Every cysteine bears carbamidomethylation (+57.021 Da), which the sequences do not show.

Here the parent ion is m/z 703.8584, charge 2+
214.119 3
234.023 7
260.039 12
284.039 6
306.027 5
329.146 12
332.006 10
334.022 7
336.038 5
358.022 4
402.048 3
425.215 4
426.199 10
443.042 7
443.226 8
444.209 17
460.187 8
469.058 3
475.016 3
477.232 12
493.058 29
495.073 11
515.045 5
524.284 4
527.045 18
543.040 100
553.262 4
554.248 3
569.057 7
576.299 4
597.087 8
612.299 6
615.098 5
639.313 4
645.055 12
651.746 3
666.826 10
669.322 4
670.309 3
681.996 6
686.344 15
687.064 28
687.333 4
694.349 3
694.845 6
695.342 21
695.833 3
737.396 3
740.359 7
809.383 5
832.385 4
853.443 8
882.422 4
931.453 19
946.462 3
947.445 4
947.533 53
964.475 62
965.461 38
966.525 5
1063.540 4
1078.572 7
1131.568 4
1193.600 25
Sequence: NVDMPITNALYR
Match confidence: 0.90
Other possibilities: none
Molecular formula: C61H99N17O19S; Precursor mass error: -0.1 ppm; Intensity explained: 18%; Backbone bonds with an ion: 4 of 11; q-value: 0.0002; Measured neutral mass: 1405.702 Da
Labelled peaks: 214.119 is b2, 329.146 is b3, 460.187 is b4, 695.342 is precursor-NH3^2, 737.396 is y6, 947.533 is y8, 1078.572 is y9, 1193.600 is y10

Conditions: Taxonomy: Staphylococcus aureus. Sample conditions: strain: USA300 JE2; material: cells; medium: tryptic soy agar with 100 mM MgCl2; time: 24 h growth; extract: streptavidin enrichment of probe-labelled proteins. The digesting enzyme was trypsin. Instrument and fragmentation method: LTQ Orbitrap, CID.